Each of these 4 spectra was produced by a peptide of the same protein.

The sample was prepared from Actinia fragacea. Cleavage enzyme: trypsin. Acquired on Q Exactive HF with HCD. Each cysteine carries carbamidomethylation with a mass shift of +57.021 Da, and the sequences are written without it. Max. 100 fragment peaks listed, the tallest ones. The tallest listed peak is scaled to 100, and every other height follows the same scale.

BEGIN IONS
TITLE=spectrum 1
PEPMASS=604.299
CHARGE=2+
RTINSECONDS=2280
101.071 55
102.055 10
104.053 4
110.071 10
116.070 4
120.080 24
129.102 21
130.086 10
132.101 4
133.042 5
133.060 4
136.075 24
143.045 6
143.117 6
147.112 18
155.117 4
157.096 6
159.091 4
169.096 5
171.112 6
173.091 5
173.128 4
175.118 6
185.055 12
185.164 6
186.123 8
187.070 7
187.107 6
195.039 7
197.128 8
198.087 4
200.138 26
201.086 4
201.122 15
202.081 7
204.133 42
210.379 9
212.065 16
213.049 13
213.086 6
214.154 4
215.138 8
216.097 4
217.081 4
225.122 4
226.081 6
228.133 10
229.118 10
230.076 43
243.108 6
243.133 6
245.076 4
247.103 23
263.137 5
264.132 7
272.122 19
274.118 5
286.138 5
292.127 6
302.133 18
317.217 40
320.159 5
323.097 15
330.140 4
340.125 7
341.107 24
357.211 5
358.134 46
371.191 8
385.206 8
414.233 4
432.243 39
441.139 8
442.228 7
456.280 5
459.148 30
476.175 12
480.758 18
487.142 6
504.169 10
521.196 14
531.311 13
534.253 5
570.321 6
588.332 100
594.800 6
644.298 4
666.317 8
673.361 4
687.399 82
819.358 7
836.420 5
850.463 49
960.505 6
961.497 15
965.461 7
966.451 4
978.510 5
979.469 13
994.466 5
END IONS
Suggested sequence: DNQYVGVDLGK
Match confidence: 0.99
Identified fragments:
m/z 101.071: immonium Q
m/z 129.102: y1-H2O
m/z 130.086: y1-NH3
m/z 136.075: immonium Y
m/z 143.117: internal-LG-CO
m/z 147.112: y1
m/z 157.096: internal-VG
m/z 171.112: internal-LG
m/z 186.123: y2-H2O
m/z 187.107: y2-NH3
m/z 201.122: internal-DL-CO
m/z 202.081: a2
m/z 204.133: y2
m/z 212.065: b2-H2O
m/z 213.049: b2-NH3
m/z 229.118: internal-DL
m/z 230.076: b2
m/z 243.108: internal-NQ
m/z 263.137: internal-YV
m/z 264.132: internal-QY-CO
m/z 272.122: internal-GVD
m/z 286.138: internal-DLG
m/z 292.127: internal-QY
m/z 317.217: y3
m/z 320.159: internal-YVG
m/z 330.140: a3
m/z 340.125: b3-H2O
m/z 341.107: b3-NH3
m/z 358.134: b3
m/z 371.191: internal-VGVD
m/z 385.206: internal-GVDL
m/z 414.233: y4-H2O
m/z 432.243: y4
m/z 480.758: y9-H2O++
m/z 504.169: b4-NH3
m/z 521.196: b4
m/z 531.311: y5
m/z 570.321: y6-H2O
m/z 588.332: y6
m/z 687.399: y7
m/z 850.463: y8
m/z 960.505: y9-H2O
m/z 961.497: y9-NH3

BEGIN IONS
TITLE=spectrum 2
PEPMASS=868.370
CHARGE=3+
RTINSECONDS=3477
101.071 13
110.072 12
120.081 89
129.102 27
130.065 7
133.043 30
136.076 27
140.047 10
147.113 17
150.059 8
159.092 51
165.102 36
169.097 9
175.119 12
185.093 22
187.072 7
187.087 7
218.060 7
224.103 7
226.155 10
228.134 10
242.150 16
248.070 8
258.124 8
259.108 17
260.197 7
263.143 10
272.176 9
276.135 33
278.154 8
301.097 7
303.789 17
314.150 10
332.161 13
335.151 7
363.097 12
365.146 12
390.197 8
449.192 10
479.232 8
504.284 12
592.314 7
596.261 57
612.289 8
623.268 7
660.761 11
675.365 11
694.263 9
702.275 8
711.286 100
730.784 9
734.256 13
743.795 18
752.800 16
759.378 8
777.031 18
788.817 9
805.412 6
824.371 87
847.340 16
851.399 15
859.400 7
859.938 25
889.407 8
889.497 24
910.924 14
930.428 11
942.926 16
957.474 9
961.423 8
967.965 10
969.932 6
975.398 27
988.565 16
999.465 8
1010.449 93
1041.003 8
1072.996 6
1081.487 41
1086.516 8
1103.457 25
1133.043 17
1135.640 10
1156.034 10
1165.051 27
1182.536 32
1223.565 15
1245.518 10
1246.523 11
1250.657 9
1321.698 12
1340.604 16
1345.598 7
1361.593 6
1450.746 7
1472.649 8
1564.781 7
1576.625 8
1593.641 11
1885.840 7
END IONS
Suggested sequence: CSDYAHLQQCGTTAWIDFNCR
Match confidence: 0.99
Identified fragments:
m/z 101.071: immonium Q
m/z 110.072: immonium H
m/z 120.081: immonium F
m/z 133.043: a1
m/z 136.076: immonium Y
m/z 159.092: immonium W
m/z 175.119: y1
m/z 218.060: internal-CG
m/z 242.150: internal-LQ
m/z 248.070: b2
m/z 258.124: internal-AW
m/z 335.151: y2
m/z 363.097: b3
m/z 449.192: y3
m/z 596.261: y4
m/z 660.761: b11++
m/z 694.263: y5-NH3
m/z 702.275: b12-H2O++
m/z 711.286: y5
m/z 734.256: b6
m/z 752.800: b13-H2O++
m/z 788.817: b14-NH3++
m/z 824.371: y6
m/z 847.340: b7
m/z 975.398: b8
m/z 1010.449: y7
m/z 1081.487: y8
m/z 1103.457: b9
m/z 1182.536: y9
m/z 1340.604: y11
m/z 1576.625: b14-NH3
m/z 1593.641: b14

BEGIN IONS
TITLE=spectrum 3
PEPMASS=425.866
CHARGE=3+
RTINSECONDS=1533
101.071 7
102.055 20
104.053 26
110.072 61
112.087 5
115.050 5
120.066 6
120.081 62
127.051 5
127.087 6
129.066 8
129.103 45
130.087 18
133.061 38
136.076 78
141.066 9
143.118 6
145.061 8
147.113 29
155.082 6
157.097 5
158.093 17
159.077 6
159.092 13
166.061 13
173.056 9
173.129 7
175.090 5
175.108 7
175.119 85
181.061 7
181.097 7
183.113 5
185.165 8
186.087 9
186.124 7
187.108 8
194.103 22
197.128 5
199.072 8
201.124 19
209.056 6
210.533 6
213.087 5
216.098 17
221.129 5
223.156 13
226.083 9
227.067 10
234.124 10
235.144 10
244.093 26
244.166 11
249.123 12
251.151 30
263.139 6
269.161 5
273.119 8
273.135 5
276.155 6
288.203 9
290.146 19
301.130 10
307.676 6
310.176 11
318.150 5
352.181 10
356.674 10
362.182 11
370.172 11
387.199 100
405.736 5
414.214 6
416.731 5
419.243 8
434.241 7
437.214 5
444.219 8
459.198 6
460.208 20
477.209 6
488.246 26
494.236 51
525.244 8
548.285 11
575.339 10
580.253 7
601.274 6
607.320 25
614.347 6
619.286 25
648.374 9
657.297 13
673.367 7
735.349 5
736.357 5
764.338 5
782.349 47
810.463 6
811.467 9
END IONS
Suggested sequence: DQLHYMTPDR
Match confidence: 0.99
Identified fragments:
m/z 101.071: immonium Q
m/z 104.053: immonium M
m/z 110.072: immonium H
m/z 112.087: immonium R-NH3
m/z 136.076: immonium Y
m/z 158.093: y1-NH3
m/z 175.119: y1
m/z 194.103: y3++
m/z 213.087: internal-PD
m/z 216.098: a2
m/z 223.156: internal-LH-CO
m/z 226.083: b2-H2O
m/z 227.067: b2-NH3
m/z 244.093: b2
m/z 251.151: internal-LH
m/z 273.119: y2-NH3
m/z 273.135: internal-HY-CO
m/z 290.146: y2
m/z 301.130: internal-HY
m/z 370.172: y3-NH3
m/z 387.199: y3
m/z 414.214: internal-LHY
m/z 460.208: y7++
m/z 477.209: b4-NH3
m/z 488.246: y4
m/z 494.236: b4
m/z 601.274: y5-H2O
m/z 619.286: y5
m/z 657.297: b5
m/z 764.338: y6-H2O
m/z 782.349: y6

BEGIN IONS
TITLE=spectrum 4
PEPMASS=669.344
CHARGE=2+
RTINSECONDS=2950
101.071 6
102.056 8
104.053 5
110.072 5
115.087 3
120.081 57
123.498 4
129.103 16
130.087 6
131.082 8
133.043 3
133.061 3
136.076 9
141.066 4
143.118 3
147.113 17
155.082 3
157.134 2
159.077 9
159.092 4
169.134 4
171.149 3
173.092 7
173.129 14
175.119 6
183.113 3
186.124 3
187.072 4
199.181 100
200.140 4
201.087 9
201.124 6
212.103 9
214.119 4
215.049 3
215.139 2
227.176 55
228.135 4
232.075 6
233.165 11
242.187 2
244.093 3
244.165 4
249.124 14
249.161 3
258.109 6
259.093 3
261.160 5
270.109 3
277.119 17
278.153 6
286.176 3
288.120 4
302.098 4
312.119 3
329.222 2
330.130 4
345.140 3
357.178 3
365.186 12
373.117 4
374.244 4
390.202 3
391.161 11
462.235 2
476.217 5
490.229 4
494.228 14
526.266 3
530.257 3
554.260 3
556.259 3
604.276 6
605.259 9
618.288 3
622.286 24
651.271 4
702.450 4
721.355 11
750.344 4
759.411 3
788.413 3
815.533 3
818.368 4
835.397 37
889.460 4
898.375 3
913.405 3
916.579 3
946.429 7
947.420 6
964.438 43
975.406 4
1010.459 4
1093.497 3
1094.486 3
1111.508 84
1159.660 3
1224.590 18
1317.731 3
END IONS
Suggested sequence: ILFENVQESMK
Match confidence: 0.99
Identified fragments:
m/z 101.071: immonium Q
m/z 102.056: immonium E
m/z 104.053: immonium M
m/z 120.081: immonium F
m/z 129.103: y1-H2O
m/z 130.087: y1-NH3
m/z 147.113: y1
m/z 186.124: internal-NV-CO
m/z 199.181: a2
m/z 200.140: internal-VQ-CO
m/z 214.119: internal-NV
m/z 227.176: b2
m/z 228.135: internal-VQ
m/z 233.165: internal-LF-CO
m/z 244.093: internal-EN
m/z 249.124: internal-FE-CO
m/z 258.109: internal-QE
m/z 261.160: internal-LF
m/z 277.119: internal-FE
m/z 278.153: y2
m/z 345.140: internal-QES
m/z 357.178: internal-VQE
m/z 365.186: y3
m/z 374.244: b3
m/z 390.202: internal-LFE
m/z 391.161: internal-FEN
m/z 476.217: y4-H2O
m/z 490.229: internal-FENV
m/z 494.228: y4
m/z 556.259: y9++
m/z 604.276: y5-H2O
m/z 605.259: y5-NH3
m/z 622.286: y5
m/z 721.355: y6
m/z 818.368: y7-NH3
m/z 835.397: y7
m/z 946.429: y8-H2O
m/z 947.420: y8-NH3
m/z 964.438: y8
m/z 1093.497: y9-H2O
m/z 1094.486: y9-NH3
m/z 1111.508: y9
m/z 1224.590: y10

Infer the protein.
Metalloendopeptidase (LOC116303691, A0A6P8IRY5, Actinia tenebrosa).

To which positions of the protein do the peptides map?
DQLHYMTPDR (27-36), ILFENVQESMK (182-192), CSDYAHLQQCGTTAWIDFNCR (395-415), DNQYVGVDLGK (492-502).

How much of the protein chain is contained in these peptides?
Coverage = 53/590 residues = 9%.